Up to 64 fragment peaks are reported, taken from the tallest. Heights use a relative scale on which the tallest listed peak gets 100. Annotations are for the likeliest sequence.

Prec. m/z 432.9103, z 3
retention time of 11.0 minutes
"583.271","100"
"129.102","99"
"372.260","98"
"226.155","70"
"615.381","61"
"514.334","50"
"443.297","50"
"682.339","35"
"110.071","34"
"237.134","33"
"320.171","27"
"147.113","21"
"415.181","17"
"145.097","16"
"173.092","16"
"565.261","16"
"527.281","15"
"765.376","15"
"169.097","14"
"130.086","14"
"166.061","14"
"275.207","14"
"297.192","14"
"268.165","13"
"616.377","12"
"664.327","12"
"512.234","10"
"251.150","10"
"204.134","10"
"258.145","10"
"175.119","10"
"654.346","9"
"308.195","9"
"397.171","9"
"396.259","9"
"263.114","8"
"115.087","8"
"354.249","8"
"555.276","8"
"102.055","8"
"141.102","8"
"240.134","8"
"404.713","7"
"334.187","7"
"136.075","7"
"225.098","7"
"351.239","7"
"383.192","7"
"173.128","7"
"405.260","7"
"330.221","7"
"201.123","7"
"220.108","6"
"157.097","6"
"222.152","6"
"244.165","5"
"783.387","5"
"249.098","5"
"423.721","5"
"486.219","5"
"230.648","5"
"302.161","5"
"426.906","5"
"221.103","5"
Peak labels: y1 +K 147.113, y2 +K 275.207, y3 +P 372.260, y4 +A 443.297, y4++ 222.152, y5 +A 514.334, y6 +T 615.381, y6++ 308.195, b3 +[+27.9949]-EEK 415.181, b4 +P 512.234, b5 +A 583.271, b6 +V 682.339, b7 +T 783.387, y1-H2O 129.102, y1-NH3 130.086, y3-H2O 354.249, b3-H2O 397.171, b5-H2O 565.261, b6-H2O 664.327, b7-H2O 765.376, b7-H2O++ 383.192, a5 555.276, a6 654.346, precursor-H2O+++ 426.906, int(PA-CO) 141.102, int(TA-CO) 145.097, int(PA) 169.097, int(TA) 173.092, int(VT-CO) 173.128, int(VT) 201.123, int(KP) 226.155, int(AAP) 240.134, int(EK) 258.145, int(PAV) 268.165, int(KPA) 297.192, int(KPAV) 396.259, imm(E) 102.055
Top hit: [+27.9949]-EEKPAVTAAPKK - 0.90
PTMs: formylation on the N-terminus
Chemical formula: C57H97N15O19
Precursor mass error: +0.4 ppm
Share of listed intensity explained: 76%
Protein match: Alpha-crystallin B chain (CRYAB, P02511)
Residues: 164-175
Stretches of unproven order: E1-K3

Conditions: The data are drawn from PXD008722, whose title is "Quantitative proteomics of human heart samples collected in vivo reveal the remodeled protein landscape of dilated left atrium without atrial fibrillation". The sample was sourced from Homo sapiens. Sample details: material: right atrium biopsy; clinical group: mitral valve regurgitation; fraction: 8. Digestion was done with trypsin. The instrument in this experiment was Q Exactive; ions were fragmented by HCD.